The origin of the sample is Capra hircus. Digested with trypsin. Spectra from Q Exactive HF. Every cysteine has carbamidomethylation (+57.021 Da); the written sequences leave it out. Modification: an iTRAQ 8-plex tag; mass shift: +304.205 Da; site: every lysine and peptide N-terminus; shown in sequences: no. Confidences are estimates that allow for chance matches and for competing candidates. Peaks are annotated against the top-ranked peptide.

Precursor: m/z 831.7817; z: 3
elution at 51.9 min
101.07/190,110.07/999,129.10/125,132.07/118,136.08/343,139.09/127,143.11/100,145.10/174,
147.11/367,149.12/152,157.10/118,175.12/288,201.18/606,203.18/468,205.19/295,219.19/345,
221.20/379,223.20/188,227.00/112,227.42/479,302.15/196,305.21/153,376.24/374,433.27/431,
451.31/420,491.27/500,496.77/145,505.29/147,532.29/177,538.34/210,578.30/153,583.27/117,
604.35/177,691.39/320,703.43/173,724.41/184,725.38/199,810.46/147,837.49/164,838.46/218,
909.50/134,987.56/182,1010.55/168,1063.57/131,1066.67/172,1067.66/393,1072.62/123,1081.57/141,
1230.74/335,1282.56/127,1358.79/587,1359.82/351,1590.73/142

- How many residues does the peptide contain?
  The peptide is 17 residues long.

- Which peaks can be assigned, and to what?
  {"451.31": "y1", "538.34": "y2", "724.41": "y4", "837.49": "y5", "376.24": "b1", "491.27": "b2", "578.30": "b3", "691.39": "b4", "838.46": "b5", "909.50": "b6", "1010.55": "b7", "1081.57": "b8", "1063.57": "b8-H2O", "810.46": "a5", "101.07": "imm. Q", "110.07": "imm. H", "136.08": "imm. Y", "305.21": "whole tag"}

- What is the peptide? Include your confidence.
  AN[Deamidated]SLFATAFYQHLADSK
Confidence: high